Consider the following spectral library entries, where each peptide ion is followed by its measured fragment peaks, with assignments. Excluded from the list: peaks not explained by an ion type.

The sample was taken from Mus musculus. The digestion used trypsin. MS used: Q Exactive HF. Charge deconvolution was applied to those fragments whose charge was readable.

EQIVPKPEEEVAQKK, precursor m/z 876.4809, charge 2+
1282.702: 94 y11;
1057.553: 29 y9;
702.415: 2 y6;
573.372: 2 y5;
474.304: 6 y4;
470.262: 13 b4;
452.252: 9 b4-H2O;
442.267: 6 a4;
403.267: 2 y3;
386.241: 2 y3-NH3;
371.193: 100 b3;
354.166: 1 b3-NH3;
353.182: 55 b3-H2O;
341.219: 1 QIV internal;
275.208: 18 y2;
258.109: 95 b2;
257.161: 1 QK internal;
241.082: 5 b2-NH3;
240.098: 23 b2-H2O;
226.155: 41 PK internal;
213.160: 1 IV internal;
200.103: 4 AQ internal;
197.129: 4 VP internal;
185.165: 4 IV-CO internal;
147.113: 6 y1;
130.087: 2 y1-NH3;
129.103: 50 y1-H2O;
102.056: 5 a1;
101.108: 1 K immonium;
101.072: 1 Q immonium
Probability correct: 99%